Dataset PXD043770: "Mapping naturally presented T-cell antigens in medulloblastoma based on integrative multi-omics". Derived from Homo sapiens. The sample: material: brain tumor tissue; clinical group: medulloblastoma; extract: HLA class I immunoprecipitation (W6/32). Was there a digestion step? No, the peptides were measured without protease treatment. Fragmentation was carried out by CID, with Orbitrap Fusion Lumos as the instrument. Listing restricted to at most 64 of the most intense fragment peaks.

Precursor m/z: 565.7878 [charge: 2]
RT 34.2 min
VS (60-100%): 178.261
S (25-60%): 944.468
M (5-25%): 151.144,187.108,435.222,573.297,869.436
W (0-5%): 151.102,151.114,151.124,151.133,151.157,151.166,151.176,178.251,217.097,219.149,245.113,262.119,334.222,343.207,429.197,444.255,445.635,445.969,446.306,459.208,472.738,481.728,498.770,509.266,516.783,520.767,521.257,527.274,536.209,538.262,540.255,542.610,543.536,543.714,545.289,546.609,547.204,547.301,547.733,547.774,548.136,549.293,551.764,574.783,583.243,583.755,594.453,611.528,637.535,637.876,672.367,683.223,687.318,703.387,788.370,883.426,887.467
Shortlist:
#1 DTELVETRPA	99%
Chemical formula: C47H79N13O19
Theoretical neutral mass: 1129.5615 Da
Intensity explained: 22%
Backbone bonds with an ion: 6 of 9
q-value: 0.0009
Neutral mass: 1129.561 Da
Matched peaks:
187.11 → y2
343.21 → y3
444.26 → y4
459.21 → b4
472.74 → b8^2+
521.26 → b9^2+
573.30 → y5
672.37 → y6
687.32 → b6
788.37 → b7
944.47 → b8